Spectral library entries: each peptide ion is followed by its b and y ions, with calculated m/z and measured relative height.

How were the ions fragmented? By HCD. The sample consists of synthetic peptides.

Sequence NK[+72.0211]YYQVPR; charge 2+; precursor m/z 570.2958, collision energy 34
175.119	13	y1
272.172	25	y2
315.166	46	b2
371.240	9	y3
478.230	11	b3
499.299	17	y4
513.274	2	y7++
641.293	1	b4
662.362	54	y5
825.425	100	y6
1025.542	3	y7

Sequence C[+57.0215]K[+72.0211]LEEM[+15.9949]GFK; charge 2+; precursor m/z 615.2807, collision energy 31
147.113	78	y1
314.144	1	y5++
351.203	23	y3
361.154	5	b2
468.694	5	b7++
498.238	15	y4
535.265	4	y8++
627.281	19	y5
756.323	52	y6
869.407	100	y7
1069.523	10	y8

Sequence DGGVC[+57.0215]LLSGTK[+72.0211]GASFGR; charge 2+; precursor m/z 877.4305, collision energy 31
173.056	6	b2
175.119	32	y1
230.077	54	b3
232.140	13	y2
329.146	34	b4
379.209	10	y3
466.241	24	y4
489.176	1	b5
520.262	4	y10++
537.278	16	y5
576.804	3	y11++
594.299	25	y6
602.260	2	b6
715.344	1	b7
761.864	8	b15++
794.416	12	y7
819.917	1	y16++
859.398	8	b9
895.463	23	y8
952.485	43	y9
1039.517	100	y10
1152.601	58	y11
1160.562	1	b11
1217.583	4	b12
1265.685	26	y12
1288.620	1	b13
1375.652	1	b14
1522.721	1	b15
1524.784	1	y14

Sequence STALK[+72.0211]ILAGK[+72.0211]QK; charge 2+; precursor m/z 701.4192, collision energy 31
147.113	28	y1
189.087	14	b2
260.124	56	b3
275.171	16	y2
373.208	38	b4
515.319	5	y8++
532.309	75	y4
571.861	1	y9++
573.324	21	b5
603.346	78	y5
607.379	2	y10++
686.408	7	b6
716.430	98	y6
799.492	1	b7
829.514	100	y7
870.529	2	b8
1029.630	47	y8
1142.714	14	y9
1213.751	6	y10

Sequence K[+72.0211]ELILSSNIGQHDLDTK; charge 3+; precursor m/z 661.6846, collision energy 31
147.113	70	y1
182.097	3	y3++
222.129	1	b3++
248.160	88	y2
330.166	100	b2
335.213	1	b5++
363.187	16	y3
364.682	9	y6++
422.245	6	b7++
443.250	88	b3
457.222	14	y8++
476.271	22	y4
479.266	7	b8++
513.764	7	y9++
556.334	25	b4
591.298	18	y5
614.302	14	y11++
628.348	10	b11++
657.818	34	y12++
669.418	8	b5
714.360	42	y13++
728.357	20	y6
754.391	10	b13++
756.450	1	b6
770.902	29	y14++
827.444	7	y15++
856.416	8	y7
868.447	2	b15++
891.965	2	y16++
913.437	44	y8
957.525	2	b8
1140.564	5	y10
1227.596	4	y11
1314.628	14	y12
1427.713	6	y13

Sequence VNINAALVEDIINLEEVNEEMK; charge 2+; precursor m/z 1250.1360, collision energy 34
147.113	18	y1
214.119	100	b2
278.153	21	y2
327.203	41	b3
407.196	18	y3
512.283	21	b5
536.238	11	y4
583.320	16	b6
650.281	46	y5
696.404	23	b7
749.350	31	y6
878.392	27	y7
1007.435	21	y8
1234.562	16	y10
1575.757	10	y13

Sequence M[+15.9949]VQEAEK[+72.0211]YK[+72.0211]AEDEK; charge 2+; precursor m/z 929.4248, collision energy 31
147.113	29	y1
247.111	81	b2
276.155	39	y2
375.170	98	b3
391.182	48	y3
477.724	1	y7++
504.212	36	b4
520.225	48	y4
575.249	19	b5
577.782	4	y8++
591.262	100	y5
677.822	1	y10++
704.292	17	b6
791.378	82	y6
806.373	2	y12++
856.372	1	b13++
904.408	10	b7
954.441	93	y7
1067.471	3	b8
1154.558	55	y8
1283.600	58	y9
1354.637	80	y10
1483.680	46	y11
1611.738	24	y12
1710.807	1	y13